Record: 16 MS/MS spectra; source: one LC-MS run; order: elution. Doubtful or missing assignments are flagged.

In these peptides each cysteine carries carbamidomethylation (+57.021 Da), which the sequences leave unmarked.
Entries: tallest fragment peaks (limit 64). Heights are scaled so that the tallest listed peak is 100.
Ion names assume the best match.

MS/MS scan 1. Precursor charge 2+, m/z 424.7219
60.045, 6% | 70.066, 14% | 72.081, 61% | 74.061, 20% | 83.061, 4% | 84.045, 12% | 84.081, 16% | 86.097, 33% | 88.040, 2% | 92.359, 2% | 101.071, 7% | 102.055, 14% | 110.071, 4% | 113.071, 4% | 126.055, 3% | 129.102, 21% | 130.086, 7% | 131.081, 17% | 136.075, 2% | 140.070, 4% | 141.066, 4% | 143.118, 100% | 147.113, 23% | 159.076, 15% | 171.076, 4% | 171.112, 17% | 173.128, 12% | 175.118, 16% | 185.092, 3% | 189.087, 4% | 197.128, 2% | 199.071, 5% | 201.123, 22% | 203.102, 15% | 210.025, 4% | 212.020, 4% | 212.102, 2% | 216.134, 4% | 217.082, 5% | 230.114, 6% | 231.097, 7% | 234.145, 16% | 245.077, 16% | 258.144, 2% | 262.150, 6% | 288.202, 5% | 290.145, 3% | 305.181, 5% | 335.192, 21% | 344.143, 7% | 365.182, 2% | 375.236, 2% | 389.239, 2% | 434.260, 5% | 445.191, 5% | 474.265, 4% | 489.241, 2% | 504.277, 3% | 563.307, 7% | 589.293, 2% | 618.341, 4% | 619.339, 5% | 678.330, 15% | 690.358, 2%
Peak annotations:
y1 147.11
y2 234.15
y3 335.19
y4 434.26
y5 563.31
y6 678.33
b2 171.11
y1-H2O 129.10
y1-NH3 130.09
y2-H2O 216.13
a2 143.12
a3 258.14
internal TS-H2O 171.08
internal VT-CO 173.13
internal TS 189.09
internal VT 201.12
internal DE-CO 217.08
internal DE 245.08
internal VDE 344.14
internal DEVT 445.19
imm(S) 60.05
imm(V) 72.08
imm(T) 74.06
imm(E-H2O) 84.05
imm(K-NH3) 84.08
imm(D) 88.04
imm(E) 102.06
Likeliest peptide: AVDEVTSK
Confidence: 0.95
Next best: n/a
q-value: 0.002

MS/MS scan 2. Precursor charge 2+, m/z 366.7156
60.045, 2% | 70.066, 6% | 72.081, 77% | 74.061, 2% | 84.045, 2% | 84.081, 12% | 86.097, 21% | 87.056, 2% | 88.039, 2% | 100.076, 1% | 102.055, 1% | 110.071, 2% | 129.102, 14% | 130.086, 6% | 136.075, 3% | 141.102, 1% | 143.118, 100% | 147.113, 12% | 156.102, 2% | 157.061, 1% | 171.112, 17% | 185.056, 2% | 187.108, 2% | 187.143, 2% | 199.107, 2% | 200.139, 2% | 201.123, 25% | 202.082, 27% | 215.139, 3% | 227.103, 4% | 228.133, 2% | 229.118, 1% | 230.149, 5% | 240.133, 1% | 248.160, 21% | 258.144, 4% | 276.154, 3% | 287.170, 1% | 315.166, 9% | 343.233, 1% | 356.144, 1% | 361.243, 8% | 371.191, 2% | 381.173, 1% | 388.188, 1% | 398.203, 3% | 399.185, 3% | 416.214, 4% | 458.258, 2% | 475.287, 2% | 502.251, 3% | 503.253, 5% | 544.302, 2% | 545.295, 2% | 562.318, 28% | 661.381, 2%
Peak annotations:
y1 147.11
y2 248.16
y3 361.24
y4 475.29
y5 562.32
y6 661.38
b2 171.11
b3 258.14
y1-H2O 129.10
y1-NH3 130.09
y3-H2O 343.23
y4-NH3 458.26
y5-H2O 544.30
y5-NH3 545.30
b3-H2O 240.13
a2 143.12
a3 230.15
internal VS 187.11
internal LT-CO 187.14
internal NL-CO 200.14
internal SN 202.08
internal LT 215.14
internal NL 228.13
internal SNL 315.17
internal SNLT 416.21
imm(S) 60.05
imm(V) 72.08
imm(T) 74.06
imm(K-NH3) 84.08
imm(L/I) 86.10
imm(N) 87.06
Likeliest peptide: AVSNLTK
Confidence: 0.98
Next best: n/a
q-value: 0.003

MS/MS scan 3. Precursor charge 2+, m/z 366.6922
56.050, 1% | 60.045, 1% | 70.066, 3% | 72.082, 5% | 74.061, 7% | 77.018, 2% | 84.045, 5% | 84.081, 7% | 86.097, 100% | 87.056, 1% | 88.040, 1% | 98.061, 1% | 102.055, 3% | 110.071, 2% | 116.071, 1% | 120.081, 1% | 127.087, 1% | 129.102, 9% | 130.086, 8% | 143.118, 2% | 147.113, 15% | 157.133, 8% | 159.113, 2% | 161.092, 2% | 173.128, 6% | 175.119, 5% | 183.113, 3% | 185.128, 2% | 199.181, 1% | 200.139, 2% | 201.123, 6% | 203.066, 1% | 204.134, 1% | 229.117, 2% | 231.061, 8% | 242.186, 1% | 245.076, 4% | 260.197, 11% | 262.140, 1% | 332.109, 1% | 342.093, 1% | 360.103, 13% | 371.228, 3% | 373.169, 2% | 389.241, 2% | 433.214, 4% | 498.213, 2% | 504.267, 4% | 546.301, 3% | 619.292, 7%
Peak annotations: nothing assigned
Likeliest peptide: no confident match

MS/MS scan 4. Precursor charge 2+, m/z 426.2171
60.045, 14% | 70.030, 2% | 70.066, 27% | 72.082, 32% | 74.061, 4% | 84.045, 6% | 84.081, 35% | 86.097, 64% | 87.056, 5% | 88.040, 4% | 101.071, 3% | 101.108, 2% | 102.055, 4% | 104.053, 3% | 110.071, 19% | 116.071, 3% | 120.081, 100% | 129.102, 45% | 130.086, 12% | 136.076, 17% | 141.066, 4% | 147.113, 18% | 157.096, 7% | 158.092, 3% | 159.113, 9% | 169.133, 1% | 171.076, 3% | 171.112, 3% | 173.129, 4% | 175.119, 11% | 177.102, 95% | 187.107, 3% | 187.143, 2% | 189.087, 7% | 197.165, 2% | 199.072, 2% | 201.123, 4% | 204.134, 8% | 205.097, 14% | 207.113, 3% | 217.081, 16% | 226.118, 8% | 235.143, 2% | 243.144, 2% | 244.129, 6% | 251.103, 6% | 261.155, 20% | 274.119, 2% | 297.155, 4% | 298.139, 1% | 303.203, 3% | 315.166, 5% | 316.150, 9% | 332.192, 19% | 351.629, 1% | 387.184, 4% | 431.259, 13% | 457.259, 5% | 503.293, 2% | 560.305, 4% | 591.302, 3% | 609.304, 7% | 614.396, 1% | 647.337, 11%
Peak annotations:
y1 147.11
y2 261.16
y3 332.19
y4 431.26
y5 560.31
y6 647.34
b2 205.10
y1-H2O 129.10
y1-NH3 130.09
y2-H2O 243.14
y2-NH3 244.13
y3-NH3 315.17
b3-H2O 274.12
a2 177.10
internal VA 171.11
internal SE-CO 189.09
internal SE-H2O 199.07
internal SE 217.08
internal SEV-H2O 298.14
internal SEV 316.15
internal SEVA 387.18
imm(S) 60.05
imm(V) 72.08
imm(E-H2O) 84.05
imm(K-NH3) 84.08
imm(N) 87.06
imm(K) 101.11
imm(E) 102.06
imm(F) 120.08
Likeliest peptide: GFSEVANK
Confidence: 0.98
Next best: n/a
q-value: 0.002

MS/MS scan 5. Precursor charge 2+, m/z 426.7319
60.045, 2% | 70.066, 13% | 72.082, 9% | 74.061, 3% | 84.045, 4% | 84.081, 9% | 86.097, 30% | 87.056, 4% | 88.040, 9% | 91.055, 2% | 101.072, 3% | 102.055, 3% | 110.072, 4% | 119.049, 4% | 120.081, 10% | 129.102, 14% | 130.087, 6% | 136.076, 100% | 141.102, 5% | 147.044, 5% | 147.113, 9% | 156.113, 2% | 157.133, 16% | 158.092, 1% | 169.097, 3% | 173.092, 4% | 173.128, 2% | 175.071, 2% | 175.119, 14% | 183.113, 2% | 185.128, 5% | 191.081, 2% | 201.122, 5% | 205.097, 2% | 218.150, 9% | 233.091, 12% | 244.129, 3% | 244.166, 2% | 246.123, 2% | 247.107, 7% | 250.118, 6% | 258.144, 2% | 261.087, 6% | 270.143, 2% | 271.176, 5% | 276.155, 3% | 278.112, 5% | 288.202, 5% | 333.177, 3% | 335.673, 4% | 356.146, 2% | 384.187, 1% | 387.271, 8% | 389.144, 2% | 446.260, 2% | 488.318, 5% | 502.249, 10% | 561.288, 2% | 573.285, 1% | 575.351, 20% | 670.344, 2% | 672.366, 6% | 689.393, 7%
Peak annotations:
y1 175.12
y2 288.20
y3 387.27
y4 488.32
y5 575.35
y6 689.39
b2 278.11
y1-NH3 158.09
y2-NH3 271.18
y6-NH3 672.37
b2-NH3 261.09
a2 250.12
internal TV-CO 173.13
internal TV-H2O 183.11
internal TV 201.12
imm(S) 60.05
imm(V) 72.08
imm(T) 74.06
imm(L/I) 86.10
imm(N) 87.06
imm(Y) 136.08
Likeliest peptide: YNSTVIR
Confidence: 0.98
Next best: n/a
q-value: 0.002

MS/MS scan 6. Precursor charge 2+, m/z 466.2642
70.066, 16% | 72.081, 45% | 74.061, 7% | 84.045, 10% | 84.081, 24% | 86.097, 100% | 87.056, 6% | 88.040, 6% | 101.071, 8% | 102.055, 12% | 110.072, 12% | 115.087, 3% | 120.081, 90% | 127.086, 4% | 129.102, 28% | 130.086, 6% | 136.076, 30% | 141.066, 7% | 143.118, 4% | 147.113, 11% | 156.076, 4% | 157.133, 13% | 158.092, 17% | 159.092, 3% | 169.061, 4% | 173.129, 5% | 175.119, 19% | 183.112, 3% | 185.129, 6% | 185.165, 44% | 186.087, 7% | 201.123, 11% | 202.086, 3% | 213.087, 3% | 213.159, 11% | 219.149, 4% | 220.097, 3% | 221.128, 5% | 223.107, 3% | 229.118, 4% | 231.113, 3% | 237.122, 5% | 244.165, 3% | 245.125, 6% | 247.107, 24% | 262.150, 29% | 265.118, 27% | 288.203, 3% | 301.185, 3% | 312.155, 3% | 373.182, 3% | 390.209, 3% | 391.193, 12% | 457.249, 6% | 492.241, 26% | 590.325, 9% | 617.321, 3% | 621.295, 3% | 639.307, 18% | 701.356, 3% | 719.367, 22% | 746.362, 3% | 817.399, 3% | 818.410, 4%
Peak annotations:
y1 175.12
y2 262.15
y3 390.21
y5 590.33
y6 719.37
b2 213.16
y1-NH3 158.09
y2-NH3 245.13
y3-NH3 373.18
y6-H2O 701.36
a2 185.17
imm(V) 72.08
imm(E-H2O) 84.05
imm(L/I) 86.10
imm(Q) 101.07
imm(E) 102.06
Likeliest peptide: LVESLQSR
Confidence: 0.80
Next best: n/a

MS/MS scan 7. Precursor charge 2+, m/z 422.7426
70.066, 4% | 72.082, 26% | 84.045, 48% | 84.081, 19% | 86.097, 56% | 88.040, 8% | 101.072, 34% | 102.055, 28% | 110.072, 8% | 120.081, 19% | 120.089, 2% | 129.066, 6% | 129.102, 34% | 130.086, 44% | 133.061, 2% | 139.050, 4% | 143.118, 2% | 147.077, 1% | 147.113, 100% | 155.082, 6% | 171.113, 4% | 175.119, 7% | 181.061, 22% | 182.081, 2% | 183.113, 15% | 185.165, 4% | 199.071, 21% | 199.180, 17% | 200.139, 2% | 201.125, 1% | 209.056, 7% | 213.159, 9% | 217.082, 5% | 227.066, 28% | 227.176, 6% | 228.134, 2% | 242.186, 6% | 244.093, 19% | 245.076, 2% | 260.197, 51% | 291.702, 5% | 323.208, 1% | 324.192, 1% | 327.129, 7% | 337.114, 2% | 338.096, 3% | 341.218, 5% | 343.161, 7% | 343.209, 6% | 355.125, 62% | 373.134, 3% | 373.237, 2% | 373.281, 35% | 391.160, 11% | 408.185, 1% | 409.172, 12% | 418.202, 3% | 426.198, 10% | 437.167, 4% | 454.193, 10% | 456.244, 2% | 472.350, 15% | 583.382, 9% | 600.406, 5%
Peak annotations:
y1 147.11
y2 260.20
y3 373.28
y4 472.35
y5 600.41
b2 245.08
b3 373.13
y1-H2O 129.10
y1-NH3 130.09
y2-H2O 242.19
y5-NH3 583.38
b2-H2O 227.07
b3-H2O 355.13
b4-H2O 454.19
a1 102.06
a2 217.08
internal VL-CO 185.17
internal LI-CO 199.18
internal QV-CO 200.14
internal VL 213.16
internal LI 227.18
internal QV 228.13
internal DQ 244.09
internal QVL 341.22
internal DQV 343.16
internal DQVL 456.24
imm(V) 72.08
imm(E-H2O) 84.05
imm(K-NH3) 84.08
imm(L/I) 86.10
imm(D) 88.04
imm(Q) 101.07
Likeliest peptide: EDQVLIK
Confidence: 0.80
Next best: n/a

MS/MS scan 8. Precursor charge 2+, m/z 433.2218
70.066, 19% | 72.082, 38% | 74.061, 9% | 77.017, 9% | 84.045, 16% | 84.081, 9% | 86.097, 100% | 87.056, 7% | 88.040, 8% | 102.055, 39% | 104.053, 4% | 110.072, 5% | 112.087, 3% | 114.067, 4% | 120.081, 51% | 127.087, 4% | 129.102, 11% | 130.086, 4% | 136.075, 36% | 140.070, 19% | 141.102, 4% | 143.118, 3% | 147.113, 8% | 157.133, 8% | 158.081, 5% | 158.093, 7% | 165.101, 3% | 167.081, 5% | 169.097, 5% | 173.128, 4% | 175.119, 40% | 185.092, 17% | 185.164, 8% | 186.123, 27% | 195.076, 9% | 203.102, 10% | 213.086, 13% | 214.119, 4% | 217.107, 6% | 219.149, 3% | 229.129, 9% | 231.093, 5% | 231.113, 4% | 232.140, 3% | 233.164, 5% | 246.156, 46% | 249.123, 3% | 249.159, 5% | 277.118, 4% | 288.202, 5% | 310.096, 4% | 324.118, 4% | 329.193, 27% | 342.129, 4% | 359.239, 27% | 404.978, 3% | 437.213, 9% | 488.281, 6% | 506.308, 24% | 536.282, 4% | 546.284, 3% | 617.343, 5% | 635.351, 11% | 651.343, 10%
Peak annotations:
y1 175.12
y2 246.16
y3 359.24
y4 506.31
y5 635.35
y1-NH3 158.09
y2-NH3 229.13
y5-H2O 617.34
b2-H2O 213.09
b3-H2O 342.13
a1 102.06
a2 203.10
internal EF-CO 249.12
internal EF 277.12
imm(T) 74.06
imm(E-H2O) 84.05
imm(L/I) 86.10
imm(R-NH3) 112.09
imm(F) 120.08
Likeliest peptide: ETEFIAR
Confidence: 0.90
Next best: n/a
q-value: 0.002

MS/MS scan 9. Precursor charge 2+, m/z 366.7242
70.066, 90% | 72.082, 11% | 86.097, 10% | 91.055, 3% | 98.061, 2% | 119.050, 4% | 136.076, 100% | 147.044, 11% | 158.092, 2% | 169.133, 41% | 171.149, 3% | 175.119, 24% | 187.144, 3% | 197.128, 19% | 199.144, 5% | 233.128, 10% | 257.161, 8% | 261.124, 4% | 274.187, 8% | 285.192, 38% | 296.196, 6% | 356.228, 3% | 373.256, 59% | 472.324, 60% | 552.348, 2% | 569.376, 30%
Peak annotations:
y1 175.12
y2 274.19
b3 285.19
y1-NH3 158.09
y2-NH3 257.16
imm(V) 72.08
Likeliest peptide: GKVSSVR
Confidence: 0.25
Next best: n/a

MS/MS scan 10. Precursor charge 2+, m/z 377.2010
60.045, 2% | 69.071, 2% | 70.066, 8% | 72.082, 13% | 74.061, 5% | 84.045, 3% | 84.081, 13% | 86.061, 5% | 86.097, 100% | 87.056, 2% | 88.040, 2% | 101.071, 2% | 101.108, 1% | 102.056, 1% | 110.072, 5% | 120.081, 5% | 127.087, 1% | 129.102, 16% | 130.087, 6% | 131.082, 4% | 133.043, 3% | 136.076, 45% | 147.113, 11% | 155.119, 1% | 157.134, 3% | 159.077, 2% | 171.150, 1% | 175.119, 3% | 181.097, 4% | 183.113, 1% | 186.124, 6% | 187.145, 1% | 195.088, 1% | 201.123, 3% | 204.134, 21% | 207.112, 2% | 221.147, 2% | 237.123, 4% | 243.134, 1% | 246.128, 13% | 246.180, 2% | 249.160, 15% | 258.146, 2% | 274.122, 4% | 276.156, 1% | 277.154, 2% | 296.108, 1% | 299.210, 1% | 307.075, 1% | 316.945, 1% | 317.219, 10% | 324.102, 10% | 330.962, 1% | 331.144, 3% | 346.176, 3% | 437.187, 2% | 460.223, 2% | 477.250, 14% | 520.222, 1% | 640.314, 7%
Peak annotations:
y1 147.11
y6 640.31
b2 201.12
b5 460.22
y1-H2O 129.10
y1-NH3 130.09
y2-NH3 277.15
b2-H2O 183.11
imm(S) 60.05
imm(K-NH3) 84.08
imm(L/I) 86.10
imm(K) 101.11
imm(F) 120.08
Likeliest peptide: LSMAGFK
Confidence: 0.60
Next best: n/a

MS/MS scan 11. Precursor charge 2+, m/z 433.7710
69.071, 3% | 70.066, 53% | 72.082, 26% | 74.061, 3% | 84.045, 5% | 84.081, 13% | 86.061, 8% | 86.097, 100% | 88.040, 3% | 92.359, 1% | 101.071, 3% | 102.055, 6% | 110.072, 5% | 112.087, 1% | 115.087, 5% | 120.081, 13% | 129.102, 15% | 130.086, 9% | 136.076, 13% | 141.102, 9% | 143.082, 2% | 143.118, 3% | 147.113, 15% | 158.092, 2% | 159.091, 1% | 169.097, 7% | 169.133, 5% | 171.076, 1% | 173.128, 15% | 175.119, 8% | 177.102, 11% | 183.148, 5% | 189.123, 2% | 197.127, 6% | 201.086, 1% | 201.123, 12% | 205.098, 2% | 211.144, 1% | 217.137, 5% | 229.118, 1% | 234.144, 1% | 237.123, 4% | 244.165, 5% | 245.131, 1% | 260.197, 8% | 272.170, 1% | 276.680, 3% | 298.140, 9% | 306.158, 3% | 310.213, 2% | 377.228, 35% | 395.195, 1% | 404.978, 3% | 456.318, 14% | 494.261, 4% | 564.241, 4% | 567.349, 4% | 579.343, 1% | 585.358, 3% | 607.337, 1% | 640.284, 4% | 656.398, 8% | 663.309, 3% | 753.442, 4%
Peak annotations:
y1 147.11
y2 260.20
y4 456.32
y5 585.36
y6 656.40
y7 753.44
y7^2 377.23
b2 211.14
y1-H2O 129.10
y1-NH3 130.09
y5-H2O 567.35
a2 183.15
internal PA-CO 141.10
internal PA 169.10
internal PV-CO 169.13
internal PV 197.13
internal AE 201.09
internal PAE 298.14
internal PVL 310.21
internal PAEP 395.20
internal PAEPV 494.26
imm(P) 70.07
imm(V) 72.08
imm(E-H2O) 84.05
imm(K-NH3) 84.08
imm(L/I) 86.10
imm(E) 102.06
Likeliest peptide: IPAEPVLK
Confidence: 0.95
Next best: n/a
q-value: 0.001

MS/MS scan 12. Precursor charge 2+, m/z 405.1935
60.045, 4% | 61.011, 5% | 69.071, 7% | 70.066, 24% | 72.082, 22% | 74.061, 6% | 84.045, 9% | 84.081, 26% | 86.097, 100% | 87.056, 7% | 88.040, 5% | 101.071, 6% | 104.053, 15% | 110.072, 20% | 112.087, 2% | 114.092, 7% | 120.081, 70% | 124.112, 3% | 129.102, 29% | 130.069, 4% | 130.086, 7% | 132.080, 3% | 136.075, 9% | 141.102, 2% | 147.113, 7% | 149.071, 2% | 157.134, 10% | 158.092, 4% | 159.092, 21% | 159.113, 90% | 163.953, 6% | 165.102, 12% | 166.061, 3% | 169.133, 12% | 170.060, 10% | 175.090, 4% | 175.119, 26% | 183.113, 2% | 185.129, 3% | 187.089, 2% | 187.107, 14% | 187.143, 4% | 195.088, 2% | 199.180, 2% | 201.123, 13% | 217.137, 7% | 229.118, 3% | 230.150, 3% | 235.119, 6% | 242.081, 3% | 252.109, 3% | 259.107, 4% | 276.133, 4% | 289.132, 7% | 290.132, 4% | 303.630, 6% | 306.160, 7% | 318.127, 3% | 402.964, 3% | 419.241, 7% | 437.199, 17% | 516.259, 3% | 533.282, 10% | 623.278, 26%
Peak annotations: nothing assigned
Likeliest peptide: unidentified

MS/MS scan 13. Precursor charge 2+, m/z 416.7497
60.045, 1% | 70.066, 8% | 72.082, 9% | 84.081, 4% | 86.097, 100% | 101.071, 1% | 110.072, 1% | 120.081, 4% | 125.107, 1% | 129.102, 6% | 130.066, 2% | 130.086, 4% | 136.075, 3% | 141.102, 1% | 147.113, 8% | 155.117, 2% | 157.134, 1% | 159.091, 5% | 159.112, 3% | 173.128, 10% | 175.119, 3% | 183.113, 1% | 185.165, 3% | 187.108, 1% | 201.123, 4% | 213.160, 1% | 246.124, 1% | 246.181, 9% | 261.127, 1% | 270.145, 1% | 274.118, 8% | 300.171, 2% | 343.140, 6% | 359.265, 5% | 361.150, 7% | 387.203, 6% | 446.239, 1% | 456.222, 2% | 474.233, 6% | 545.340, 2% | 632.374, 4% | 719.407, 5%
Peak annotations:
y1 147.11
y2 246.18
y3 359.27
y4 545.34
y5 632.37
y6 719.41
b2 201.12
b4 474.23
y1-H2O 129.10
y1-NH3 130.09
b2-H2O 183.11
b3-H2O 270.15
b4-H2O 456.22
a2 173.13
a4 446.24
internal LV-CO 185.17
internal LV 213.16
internal SW-CO 246.12
internal SW 274.12
internal WL 300.17
internal SSW-H2O 343.14
internal SSW 361.15
internal SWL 387.20
imm(S) 60.05
imm(V) 72.08
imm(K-NH3) 84.08
imm(L/I) 86.10
imm(W) 159.09
Likeliest peptide: LSSWLVK
Confidence: 0.98
Next best: n/a
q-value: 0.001

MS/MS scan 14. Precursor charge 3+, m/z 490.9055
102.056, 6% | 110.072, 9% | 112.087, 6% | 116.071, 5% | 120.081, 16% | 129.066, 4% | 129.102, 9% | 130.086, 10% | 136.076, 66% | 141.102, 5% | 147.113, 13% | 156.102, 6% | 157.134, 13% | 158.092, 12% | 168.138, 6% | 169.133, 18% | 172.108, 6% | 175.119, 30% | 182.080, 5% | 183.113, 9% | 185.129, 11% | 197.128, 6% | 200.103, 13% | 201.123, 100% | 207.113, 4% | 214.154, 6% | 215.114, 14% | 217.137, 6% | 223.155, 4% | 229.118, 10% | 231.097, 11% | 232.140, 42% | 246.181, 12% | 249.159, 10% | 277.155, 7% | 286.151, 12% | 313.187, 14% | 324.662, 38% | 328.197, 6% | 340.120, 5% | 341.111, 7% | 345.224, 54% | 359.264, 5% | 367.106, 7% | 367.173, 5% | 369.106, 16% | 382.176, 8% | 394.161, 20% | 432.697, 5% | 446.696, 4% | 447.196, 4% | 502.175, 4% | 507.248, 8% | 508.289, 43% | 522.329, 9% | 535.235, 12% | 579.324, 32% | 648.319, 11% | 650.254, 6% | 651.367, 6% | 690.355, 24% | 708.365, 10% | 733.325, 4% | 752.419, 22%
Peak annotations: nothing assigned
Likeliest peptide: none found

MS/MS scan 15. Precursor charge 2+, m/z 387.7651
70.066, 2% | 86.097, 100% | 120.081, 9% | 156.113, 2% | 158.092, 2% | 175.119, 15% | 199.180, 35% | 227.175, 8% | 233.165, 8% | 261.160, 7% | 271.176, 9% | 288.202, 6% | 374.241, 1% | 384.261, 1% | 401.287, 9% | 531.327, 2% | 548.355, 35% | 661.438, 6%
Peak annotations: nothing assigned
Likeliest peptide: no peptide assigned

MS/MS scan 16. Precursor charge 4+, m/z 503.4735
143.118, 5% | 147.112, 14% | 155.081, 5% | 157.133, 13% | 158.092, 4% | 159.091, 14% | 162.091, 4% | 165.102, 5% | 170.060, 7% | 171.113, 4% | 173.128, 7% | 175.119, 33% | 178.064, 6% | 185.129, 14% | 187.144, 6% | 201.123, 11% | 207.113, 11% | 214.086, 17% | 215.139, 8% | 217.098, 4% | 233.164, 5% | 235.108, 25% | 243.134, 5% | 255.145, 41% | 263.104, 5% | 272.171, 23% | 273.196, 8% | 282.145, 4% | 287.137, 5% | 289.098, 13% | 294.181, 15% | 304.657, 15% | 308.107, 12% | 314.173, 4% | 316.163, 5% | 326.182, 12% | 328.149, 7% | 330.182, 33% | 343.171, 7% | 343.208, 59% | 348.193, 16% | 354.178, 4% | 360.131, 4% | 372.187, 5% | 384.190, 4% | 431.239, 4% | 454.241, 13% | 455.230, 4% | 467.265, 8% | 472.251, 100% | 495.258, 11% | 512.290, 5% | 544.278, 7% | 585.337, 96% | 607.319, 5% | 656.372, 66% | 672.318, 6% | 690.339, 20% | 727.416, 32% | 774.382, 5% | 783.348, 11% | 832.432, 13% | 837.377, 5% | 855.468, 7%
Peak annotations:
y1 147.11
y2 294.18
y3 431.24
y6 690.34
y7 837.38
b4 372.19
b4-H2O 354.18
Likeliest peptide: GGKETYEDFFM(+15.99)GMAHFK
Confidence: 0.90
Next best: n/a
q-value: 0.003
Looks chimeric with: FSLFCQAALEAPR (3+, m/z 503.92): y1 175.12, b2 235.11, y2 272.17, y3 343.21, b3 348.19, y4 472.25, b4 495.26, y5 585.34, y6 656.37, b6 783.35, y8 855.47

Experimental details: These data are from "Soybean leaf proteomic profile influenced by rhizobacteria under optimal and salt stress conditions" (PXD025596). Source organism: Glycine max. Sample details: material: leaf; setting: growth chamber, vermiculite; time: 28 days after planting. Proteolysis was carried out with trypsin. Measured on Q Exactive HF.